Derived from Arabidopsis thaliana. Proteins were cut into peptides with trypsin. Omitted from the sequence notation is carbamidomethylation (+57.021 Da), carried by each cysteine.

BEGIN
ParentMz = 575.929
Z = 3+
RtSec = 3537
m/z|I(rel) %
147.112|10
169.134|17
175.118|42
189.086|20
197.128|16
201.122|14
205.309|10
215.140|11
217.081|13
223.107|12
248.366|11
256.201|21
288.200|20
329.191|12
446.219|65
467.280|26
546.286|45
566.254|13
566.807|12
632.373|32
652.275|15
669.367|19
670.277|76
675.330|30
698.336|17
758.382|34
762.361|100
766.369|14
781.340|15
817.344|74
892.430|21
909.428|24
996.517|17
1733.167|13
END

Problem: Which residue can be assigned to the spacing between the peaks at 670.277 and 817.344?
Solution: They sit 147.067 apart, and that matches phenylalanine (F) (residue mass 147.068).

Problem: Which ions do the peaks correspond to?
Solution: 175.118 y1, 189.086 SE-28 internal, 217.081 SE internal, 288.200 y2, 546.286 y4, 670.277 b6, 675.330 y5, 762.361 y6, 817.344 b7, 909.428 y7

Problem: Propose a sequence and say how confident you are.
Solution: ERGPDDFFSEEEIR
ID confidence: 99%